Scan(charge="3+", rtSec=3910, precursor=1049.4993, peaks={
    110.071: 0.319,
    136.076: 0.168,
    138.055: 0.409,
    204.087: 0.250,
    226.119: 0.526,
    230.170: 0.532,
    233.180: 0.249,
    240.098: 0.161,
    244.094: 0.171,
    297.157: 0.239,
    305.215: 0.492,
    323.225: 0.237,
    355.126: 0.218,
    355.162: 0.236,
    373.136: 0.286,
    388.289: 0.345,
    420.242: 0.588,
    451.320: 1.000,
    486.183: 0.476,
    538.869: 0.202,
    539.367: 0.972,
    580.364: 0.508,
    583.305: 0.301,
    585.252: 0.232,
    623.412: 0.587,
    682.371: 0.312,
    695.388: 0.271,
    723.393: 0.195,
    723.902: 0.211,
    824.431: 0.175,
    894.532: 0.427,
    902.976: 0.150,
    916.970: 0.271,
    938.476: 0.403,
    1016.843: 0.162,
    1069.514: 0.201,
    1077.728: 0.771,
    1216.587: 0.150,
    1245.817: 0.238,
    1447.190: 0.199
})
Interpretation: [TMTpro]-DYVK[TMTpro]FS[Phospho]DEEEFMNEDEK[TMTpro] (99%)
Modifications: a TMTpro tag on the N-terminus, a TMTpro tag on K4, phosphorylation on S6 and a TMTpro tag on K17
Mass error: +3.2 ppm
Intensity explained: 38%
Backbone bonds with an ion: 10 of 16
From protein: NEDD4-binding protein 2 (N4BP2, Q86UW6)
Location: 1320-1336
Protein's organism: Homo sapiens
Order not shown by the fragments: K4-E10
Interpreted peaks: 136.08 imm Y, 305.22 whole tag, 420.24 b1, 451.32 y1, 580.36 y2, 583.31 b2, 682.37 b3, 695.39 y3, 723.39 b7-H3PO4^2, 824.43 y4, 916.97 b10-H3PO4^2, 938.48 y5, 1016.84 precursor-H3PO4^3, 1069.51 y6, 1216.59 y7

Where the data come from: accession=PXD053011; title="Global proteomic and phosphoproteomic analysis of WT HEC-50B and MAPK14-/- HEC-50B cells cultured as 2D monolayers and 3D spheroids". The sample analysed here came from Homo sapiens. Sample conditions: strain: HEC-50B; material: cells; time: 12 days culture; extract: phosphopeptides (Fe-NTA enrichment); mixed conditions: wild type and MAPK14 knockout, 2D monolayer and 3D spheroid; fraction: 2. The digesting enzyme was trypsin. Measured on Orbitrap Exploris 480 (HCD).